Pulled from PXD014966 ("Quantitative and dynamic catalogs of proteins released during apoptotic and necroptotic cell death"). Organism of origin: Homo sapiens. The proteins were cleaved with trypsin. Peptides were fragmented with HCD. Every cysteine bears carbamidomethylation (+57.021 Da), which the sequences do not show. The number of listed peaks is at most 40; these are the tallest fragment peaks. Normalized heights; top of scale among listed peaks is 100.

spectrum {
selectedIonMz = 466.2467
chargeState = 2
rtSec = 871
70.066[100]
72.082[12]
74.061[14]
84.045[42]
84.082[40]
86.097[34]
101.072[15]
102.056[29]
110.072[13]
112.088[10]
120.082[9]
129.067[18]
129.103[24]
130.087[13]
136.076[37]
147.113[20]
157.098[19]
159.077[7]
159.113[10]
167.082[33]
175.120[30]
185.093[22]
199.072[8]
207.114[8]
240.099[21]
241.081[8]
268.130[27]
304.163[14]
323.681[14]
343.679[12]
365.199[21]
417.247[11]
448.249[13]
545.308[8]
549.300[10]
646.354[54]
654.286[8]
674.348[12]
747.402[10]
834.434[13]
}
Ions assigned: {"y1 +R": 175.120, "y4 +TAT": 448.249, "y5 +T": 549.300, "y6 +P": 646.354, "y6^2": 323.681, "y7 +T": 747.402, "y8 +S": 834.434, "b2 +PS": 185.093, "y7-H2O^2": 365.199, "b2-H2O": 167.082, "b3-H2O": 268.130, "a2": 157.098, "imm(P)": 70.066, "imm(T)": 74.061, "imm(R-NH3)": 112.088}
Top candidate: PSTPTTATR
Confidence: 99%
Modified residues: none | Calculated mass: 930.4771 Da | Precursor error: +1.9 ppm | Explained intensity: 47% | Protein match: Spastin (SPAST, Q9UBP0) | Residues: 301-309